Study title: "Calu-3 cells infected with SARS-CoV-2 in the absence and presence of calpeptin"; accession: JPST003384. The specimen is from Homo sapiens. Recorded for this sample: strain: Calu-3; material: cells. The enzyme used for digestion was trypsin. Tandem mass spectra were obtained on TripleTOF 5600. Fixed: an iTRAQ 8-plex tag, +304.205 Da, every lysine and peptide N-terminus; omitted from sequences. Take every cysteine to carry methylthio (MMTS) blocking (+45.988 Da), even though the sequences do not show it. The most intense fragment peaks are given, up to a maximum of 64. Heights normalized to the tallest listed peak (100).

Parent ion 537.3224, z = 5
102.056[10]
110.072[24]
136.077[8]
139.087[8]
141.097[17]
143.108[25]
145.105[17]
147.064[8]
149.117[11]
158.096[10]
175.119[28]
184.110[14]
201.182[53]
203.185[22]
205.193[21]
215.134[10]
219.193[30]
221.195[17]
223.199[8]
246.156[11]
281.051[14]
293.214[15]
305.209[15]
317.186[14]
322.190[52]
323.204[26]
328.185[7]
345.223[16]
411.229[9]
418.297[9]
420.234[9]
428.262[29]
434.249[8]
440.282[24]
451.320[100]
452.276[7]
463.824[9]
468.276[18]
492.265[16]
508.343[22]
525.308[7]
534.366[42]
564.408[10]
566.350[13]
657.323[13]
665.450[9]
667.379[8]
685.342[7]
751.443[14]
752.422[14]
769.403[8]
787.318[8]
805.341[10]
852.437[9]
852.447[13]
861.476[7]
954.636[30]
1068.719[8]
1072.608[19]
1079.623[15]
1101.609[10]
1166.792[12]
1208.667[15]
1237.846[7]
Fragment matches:
m/z 451.320: y(1)
m/z 566.350: y(2)
m/z 861.476: y(5)
m/z 954.636: b(6)
m/z 534.366: b(7)²⁺
m/z 1166.792: b(8)
m/z 1237.846: b(9)
m/z 110.072: H immonium
Candidates, best first:
#1 GRLPLLLVANAGTAAVGHTDK (90%)
Monoisotopic mass: 2681.5802 Da
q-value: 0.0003
Order not shown by the fragments: G1-L6, N10-V16, G17-T19